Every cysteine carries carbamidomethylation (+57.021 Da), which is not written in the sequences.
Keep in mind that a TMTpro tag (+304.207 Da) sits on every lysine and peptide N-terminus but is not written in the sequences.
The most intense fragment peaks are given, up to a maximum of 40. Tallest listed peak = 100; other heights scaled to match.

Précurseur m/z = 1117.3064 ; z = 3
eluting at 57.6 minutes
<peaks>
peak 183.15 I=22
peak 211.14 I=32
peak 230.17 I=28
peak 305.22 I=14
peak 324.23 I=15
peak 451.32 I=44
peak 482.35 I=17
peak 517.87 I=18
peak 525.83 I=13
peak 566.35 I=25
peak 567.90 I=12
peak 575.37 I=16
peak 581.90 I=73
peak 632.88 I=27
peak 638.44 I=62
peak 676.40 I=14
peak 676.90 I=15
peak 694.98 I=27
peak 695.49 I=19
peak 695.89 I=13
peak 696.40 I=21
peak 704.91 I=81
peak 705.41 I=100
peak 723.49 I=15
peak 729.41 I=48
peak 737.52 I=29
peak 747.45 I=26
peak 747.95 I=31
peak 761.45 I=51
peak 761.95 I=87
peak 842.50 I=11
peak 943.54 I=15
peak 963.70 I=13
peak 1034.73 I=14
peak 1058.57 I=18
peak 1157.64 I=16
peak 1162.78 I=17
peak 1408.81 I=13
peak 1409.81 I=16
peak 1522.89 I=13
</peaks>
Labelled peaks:
305.22,cleaved tag
451.32,y1
482.35,b3 2+
517.87,b4 2+
566.35,y2
581.90,b5 2+
638.44,b6 2+
694.98,b7 2+
723.49,b8 2+
729.41,y3
737.52,b1
842.50,y4
943.54,y5
1034.73,b4
1058.57,y6
1157.64,y7
1162.78,b5
Assignment: KLLAQLLGTSEEDSVVDTIYDK 0.99
Chemical formula: C131[13C]21H252N28[15N]6O48 | Monoisotopic mass: 3348.8850 Da | Intensity explained: 41% | Protein's organism: Mus musculus | Neutral mass: 3348.897 Da

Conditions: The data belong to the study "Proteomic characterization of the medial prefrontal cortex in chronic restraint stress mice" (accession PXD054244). This one is from Mus musculus. Proteins were digested with trypsin. The instrument used was Orbitrap Fusion Lumos.